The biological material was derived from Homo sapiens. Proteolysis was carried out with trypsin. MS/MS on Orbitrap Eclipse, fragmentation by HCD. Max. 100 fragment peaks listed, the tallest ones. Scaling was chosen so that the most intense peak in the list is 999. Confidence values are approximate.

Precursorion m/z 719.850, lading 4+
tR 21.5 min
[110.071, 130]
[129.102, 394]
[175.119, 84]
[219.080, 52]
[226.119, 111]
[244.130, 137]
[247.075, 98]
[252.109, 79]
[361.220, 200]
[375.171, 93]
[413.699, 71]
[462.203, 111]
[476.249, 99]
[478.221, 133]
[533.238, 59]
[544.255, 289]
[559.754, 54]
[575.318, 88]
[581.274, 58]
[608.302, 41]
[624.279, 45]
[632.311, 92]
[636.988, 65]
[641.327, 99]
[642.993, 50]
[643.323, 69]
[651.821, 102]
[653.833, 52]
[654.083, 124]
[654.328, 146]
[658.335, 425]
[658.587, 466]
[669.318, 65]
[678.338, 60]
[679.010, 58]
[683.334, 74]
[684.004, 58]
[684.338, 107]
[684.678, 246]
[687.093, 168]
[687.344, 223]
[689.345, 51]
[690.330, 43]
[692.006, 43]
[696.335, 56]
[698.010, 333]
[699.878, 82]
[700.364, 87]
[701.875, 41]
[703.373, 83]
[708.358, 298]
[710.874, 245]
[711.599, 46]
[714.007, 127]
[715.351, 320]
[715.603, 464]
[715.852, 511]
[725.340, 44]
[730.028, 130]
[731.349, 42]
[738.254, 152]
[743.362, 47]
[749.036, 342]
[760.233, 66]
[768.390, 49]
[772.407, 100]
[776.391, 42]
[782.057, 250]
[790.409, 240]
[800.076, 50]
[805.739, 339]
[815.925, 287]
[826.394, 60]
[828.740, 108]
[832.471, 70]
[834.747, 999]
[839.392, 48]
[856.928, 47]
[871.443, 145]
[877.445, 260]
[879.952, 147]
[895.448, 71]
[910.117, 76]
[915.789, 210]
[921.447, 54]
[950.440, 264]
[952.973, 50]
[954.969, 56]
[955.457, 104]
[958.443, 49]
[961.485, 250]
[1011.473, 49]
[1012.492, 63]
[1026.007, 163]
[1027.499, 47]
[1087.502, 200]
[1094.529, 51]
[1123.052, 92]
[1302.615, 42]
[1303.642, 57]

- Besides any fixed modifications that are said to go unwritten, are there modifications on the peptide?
  Yep: carbamidomethylation on C18.

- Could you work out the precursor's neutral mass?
  Multiplying (m/z − 1.00728) by 4 gives a neutral mass of 2875.371 Da.

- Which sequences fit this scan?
  MDKSAVGHEYQSKLSKHC[+57.0215]SQVDSVR (99%)

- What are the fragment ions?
  834.747 y22(3+)
715.852 parent-NH3(4+) iso1
658.587 y23(4+) iso1
715.603 parent-NH3(4+)
658.335 y23(4+)
749.036 y19(3+)
805.739 y21(3+)
715.351 parent-H2O(4+)
708.358 y12(2+)
544.255 y9(2+)
815.925 y14(2+)
950.440 y8
877.445 y23(3+)
782.057 y20(3+)
961.485 y16(2+)
684.678 y17(3+) iso1
790.409 y7
687.344 y24(4+) iso1
915.789 y24(3+)
361.220 y3
1087.502 y9
687.093 y24(4+)
1026.007 y17(2+)
879.952 y15(2+)
871.443 y15-NH3(2+)
244.130 int(DK)
478.221 b9(2+)
730.028 y18(3+)
110.071 Imm-H
462.203 b4
684.338 y17(3+)
955.457 b17-NH3(2+)
651.821 y11(2+)
772.407 y13(2+)
476.249 y4
641.327 y16(3+)
247.075 b2
375.171 b3
1123.052 y19(2+)
632.311 b6
575.318 y5
175.119 y1
703.373 y6
413.699 b8(2+)
895.448 b16(2+)
643.323 b17(3+) iso1
826.394 b8
533.238 b5
954.969 b17-H2O(2+)
696.335 b18(3+)
559.754 b10(2+)
219.080 a2
1094.529 y18(2+)
642.993 b17(3+)
952.973 y16-NH3(2+)
839.392 b22(3+)
725.340 b19(3+)
1302.615 y11
731.349 b13(2+)
608.302 y10(2+)